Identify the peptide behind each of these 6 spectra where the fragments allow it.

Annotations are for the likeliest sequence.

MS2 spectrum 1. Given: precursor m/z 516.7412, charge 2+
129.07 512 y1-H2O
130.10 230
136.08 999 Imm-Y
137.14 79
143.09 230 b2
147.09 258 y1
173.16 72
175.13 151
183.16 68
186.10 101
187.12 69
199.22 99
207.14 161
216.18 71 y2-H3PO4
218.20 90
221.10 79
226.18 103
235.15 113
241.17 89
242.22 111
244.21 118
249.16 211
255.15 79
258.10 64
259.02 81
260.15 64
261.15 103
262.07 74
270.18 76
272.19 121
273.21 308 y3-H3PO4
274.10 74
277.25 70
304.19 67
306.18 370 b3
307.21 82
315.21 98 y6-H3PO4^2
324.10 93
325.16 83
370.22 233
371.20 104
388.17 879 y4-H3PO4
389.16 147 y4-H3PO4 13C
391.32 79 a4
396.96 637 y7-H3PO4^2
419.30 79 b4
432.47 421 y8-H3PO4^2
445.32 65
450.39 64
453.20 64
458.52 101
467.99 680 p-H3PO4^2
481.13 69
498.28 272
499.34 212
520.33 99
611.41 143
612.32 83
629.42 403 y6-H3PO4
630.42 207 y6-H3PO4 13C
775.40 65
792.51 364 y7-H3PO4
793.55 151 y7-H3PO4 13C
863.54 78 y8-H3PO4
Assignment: AAYLKDGS(+79.97)K - 99%
Matched intensity: 60%

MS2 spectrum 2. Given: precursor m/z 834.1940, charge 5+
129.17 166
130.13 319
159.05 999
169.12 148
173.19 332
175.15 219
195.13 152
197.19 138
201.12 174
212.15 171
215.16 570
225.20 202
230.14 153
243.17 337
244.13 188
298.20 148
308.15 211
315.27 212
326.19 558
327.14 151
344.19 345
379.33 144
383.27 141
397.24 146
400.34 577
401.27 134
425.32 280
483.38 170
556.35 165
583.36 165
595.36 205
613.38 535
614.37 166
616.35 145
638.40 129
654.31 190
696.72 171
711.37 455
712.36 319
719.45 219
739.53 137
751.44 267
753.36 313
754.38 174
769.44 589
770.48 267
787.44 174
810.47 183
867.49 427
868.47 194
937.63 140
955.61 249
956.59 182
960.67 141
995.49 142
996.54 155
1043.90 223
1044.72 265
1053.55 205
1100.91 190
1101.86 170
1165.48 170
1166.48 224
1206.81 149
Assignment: no peptide assigned

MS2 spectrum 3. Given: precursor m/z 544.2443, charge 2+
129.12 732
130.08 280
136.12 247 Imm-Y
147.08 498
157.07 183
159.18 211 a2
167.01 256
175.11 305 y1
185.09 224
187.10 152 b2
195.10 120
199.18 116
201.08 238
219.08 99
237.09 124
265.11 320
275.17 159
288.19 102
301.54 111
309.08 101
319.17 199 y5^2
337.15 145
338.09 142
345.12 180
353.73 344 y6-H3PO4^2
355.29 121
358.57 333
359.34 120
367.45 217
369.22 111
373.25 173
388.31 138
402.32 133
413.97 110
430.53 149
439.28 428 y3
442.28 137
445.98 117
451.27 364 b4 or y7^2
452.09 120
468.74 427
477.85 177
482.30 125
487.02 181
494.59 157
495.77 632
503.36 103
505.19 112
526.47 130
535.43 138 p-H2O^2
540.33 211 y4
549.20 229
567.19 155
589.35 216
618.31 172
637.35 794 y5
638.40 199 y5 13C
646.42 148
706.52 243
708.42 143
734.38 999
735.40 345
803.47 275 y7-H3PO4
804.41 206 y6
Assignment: VSPS(+79.97)PTTYR - 98%
Matched intensity: 27%

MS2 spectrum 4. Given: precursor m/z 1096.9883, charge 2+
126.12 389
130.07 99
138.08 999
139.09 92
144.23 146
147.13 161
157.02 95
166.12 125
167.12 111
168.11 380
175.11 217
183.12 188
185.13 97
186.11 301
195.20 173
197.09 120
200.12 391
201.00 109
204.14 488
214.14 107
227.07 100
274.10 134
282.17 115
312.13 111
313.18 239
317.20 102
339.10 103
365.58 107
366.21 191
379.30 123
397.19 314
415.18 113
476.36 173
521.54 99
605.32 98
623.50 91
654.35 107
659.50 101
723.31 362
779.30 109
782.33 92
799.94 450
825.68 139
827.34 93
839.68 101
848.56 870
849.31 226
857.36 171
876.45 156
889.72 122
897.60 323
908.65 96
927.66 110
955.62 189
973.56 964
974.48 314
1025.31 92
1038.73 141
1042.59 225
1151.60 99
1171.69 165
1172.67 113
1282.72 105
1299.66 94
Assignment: unknown

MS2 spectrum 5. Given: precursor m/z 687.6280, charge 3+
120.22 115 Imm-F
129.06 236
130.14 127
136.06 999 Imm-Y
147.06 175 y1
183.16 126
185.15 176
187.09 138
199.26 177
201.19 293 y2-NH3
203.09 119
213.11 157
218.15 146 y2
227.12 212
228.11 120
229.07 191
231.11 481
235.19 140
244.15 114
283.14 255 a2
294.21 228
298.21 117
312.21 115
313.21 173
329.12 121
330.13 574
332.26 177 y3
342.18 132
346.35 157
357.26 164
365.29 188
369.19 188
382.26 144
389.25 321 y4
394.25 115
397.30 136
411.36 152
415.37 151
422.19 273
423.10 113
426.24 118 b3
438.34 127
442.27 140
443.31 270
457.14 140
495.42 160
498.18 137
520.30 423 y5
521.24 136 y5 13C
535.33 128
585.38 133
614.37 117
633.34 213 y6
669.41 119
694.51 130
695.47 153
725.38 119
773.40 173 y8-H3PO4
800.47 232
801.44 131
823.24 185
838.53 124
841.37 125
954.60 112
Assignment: YFDSFGDLSSAS(+79.97)AIMGNAK - 65% / YFDSFGDLSS(+79.97)ASAIMGNAK - 15% / YFDSFGDLS(+79.97)SASAIMGNAK - 10% / YFDS(+79.97)FGDLSSASAIMGNAK - 5%

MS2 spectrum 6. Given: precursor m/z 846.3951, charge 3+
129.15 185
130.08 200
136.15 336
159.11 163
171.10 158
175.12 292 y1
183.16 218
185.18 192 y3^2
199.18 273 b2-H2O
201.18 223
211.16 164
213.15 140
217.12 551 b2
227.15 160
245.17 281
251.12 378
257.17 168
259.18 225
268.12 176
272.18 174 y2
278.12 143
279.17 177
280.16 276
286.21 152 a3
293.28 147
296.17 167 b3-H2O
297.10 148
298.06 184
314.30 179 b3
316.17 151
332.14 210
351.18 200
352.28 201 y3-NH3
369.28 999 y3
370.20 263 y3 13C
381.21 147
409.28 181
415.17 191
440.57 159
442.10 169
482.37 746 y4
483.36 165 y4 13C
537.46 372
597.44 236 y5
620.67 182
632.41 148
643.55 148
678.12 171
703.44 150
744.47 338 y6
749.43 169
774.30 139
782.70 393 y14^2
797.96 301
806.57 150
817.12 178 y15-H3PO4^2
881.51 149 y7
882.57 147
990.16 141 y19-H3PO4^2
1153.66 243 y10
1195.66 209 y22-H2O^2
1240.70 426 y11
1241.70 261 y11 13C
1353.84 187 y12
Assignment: ESPFSTSAS(+79.97)PLLSGSQHFDIPPR - 80% / ESPFSTS(+79.97)ASPLLSGSQHFDIPPR - 5% / ESPFST(+79.97)SASPLLSGSQHFDIPPR - 5%

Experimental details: Sample: Mus musculus. Source instrument: Orbitrap Fusion Lumos. Fragment masses are of low resolution, good to about 0.5 m/z.